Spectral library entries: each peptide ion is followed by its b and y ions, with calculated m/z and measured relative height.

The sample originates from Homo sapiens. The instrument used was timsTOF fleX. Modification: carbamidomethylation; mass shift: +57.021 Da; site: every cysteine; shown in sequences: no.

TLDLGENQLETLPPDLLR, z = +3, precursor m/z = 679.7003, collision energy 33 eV
288.203	6	y2
330.166	10	b3
355.713	12	y6^2+
401.287	6	y3
443.250	1	b4
500.271	4	b5
516.314	7	y4
613.367	11	y5
629.314	17	b6
647.872	5	y11^2+
704.893	6	y12^2+
710.420	100	y6
743.357	7	b7
797.925	5	y14^2+
823.504	8	y7
871.416	8	b8
924.551	12	y8
984.500	7	b9
1053.594	9	y9
1113.542	7	b10
1166.678	1	y10
1214.590	4	b11
1327.674	7	b12

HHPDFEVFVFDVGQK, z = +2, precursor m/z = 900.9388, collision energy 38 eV
275.125	96	b2
332.193	61	y3
431.261	99	y4
487.205	75	b4
546.288	83	y5
634.273	21	b5
693.357	44	y6
792.425	59	y7
862.384	100	b7
1038.562	42	y9
1108.521	74	b9
1167.604	53	y10
1370.616	50	b11
1526.753	45	y13

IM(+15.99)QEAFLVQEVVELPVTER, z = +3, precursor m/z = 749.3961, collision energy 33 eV
405.209	55	y3
518.228	26	b4
589.265	31	b5
601.330	59	y5
649.851	83	y11^2+
714.414	22	y6
736.333	34	b6
843.457	57	y7
849.417	81	b7
942.525	100	y8
948.486	43	b8
993.531	54	y17^2+
1041.594	36	y9
1076.545	37	b9
1170.636	68	y10
1205.587	14	b10
1304.656	17	b11

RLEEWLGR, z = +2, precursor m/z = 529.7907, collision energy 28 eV
345.224	100	y3
399.235	84	b3
528.278	69	b4
531.304	94	y4
660.346	60	y5
714.357	56	b5
789.389	61	y6
827.441	66	b6
884.462	44	b7
902.473	67	y7

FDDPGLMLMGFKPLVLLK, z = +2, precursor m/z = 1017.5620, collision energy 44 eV
378.130	54	b3
472.349	72	y4
532.204	100	b5
645.288	39	b6
682.486	50	y6
776.328	57	b7
889.412	51	b8
957.650	22	y8
1014.671	62	y9
1020.453	74	b9
1145.712	22	y10
1258.796	20	y11
1389.836	26	y12
1661.843	36	b15

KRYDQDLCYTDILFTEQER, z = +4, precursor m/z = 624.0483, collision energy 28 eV
432.220	76	y3
561.263	69	y4
563.294	68	b4
621.782	96	b9^2+
662.310	73	y5
672.306	65	b10^2+
729.820	100	b11^2+
786.362	86	b12^2+
809.379	49	y6

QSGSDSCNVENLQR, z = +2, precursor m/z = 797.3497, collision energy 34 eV
216.098	41	b2
303.178	51	y2
416.262	100	y3
475.178	51	b5
530.305	12	y4
562.210	56	b6
659.347	37	y5
722.241	25	b7
758.416	55	y6
836.284	80	b8
872.458	34	y7
935.352	27	b9
1032.489	28	y8
1119.521	17	y9
1234.548	14	y10
1321.580	40	y11
1378.602	35	y12
1465.634	57	y13

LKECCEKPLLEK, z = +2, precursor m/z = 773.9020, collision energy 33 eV
276.155	100	y2
371.229	39	b3
389.239	21	y3
502.324	51	y4
599.376	76	y5
691.290	52	b5
727.471	54	y6
820.333	63	b6
856.514	68	y7
948.428	11	b7
1176.575	22	y9

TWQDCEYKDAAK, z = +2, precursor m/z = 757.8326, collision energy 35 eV
288.134	25	b2
289.187	80	y3
404.214	72	y4
416.193	100	b3
531.220	65	b4
532.309	59	y5
695.372	49	y6
983.356	11	b7
984.445	37	y8
1099.472	81	y9
1111.451	40	b8
1226.478	93	b9
1227.531	67	y10
1368.552	11	b11

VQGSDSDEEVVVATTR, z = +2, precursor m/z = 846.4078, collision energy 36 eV
377.214	85	y3
448.251	59	y4
487.215	61	b5
547.320	100	y5
646.388	73	y6
689.274	62	b7
745.457	67	y7
818.316	35	b8
874.499	81	y8
947.359	77	b9
1003.542	54	y9
1046.427	90	b10
1118.569	71	y10
1145.496	94	b11
1205.601	48	y11
1244.564	59	b12
1315.601	57	b13
1320.628	15	y12
1407.660	81	y13
1416.649	73	b14
1464.681	62	y14

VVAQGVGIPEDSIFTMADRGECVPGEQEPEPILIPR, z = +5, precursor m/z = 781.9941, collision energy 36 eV
272.172	31	y2
354.742	67	y6^2+
385.256	37	y3
398.240	26	b4
455.261	31	b5
467.790	37	y8^2+
498.340	49	y4
532.311	36	y9^2+
554.330	54	b6
611.351	61	b7
611.424	24	y5
660.862	37	y11^2+
708.477	100	y6
724.435	85	b8
737.899	38	y13^2+
837.519	22	y7
934.572	50	y8
950.531	8	b10
960.480	31	y17^2+
994.001	33	b19^2+
1063.615	21	y9
1065.557	32	b11
1087.033	28	b21^2+
1152.589	19	b12
1167.049	38	b22^2+
1216.583	41	b23^2+
1247.607	27	y22^2+
1265.674	23	b13
1358.141	30	b26^2+
1474.790	13	y13
1486.692	20	b28^2+

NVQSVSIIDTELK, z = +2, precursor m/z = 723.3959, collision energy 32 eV
342.177	55	b3
389.239	38	y3
429.209	46	b4
490.287	100	y4
528.278	45	b5
605.314	10	y5
615.310	52	b6
718.398	53	y6
728.394	25	b7
831.482	47	y7
841.478	25	b8
918.514	62	y8
1017.583	30	y9
1104.615	25	y10
1232.673	52	y11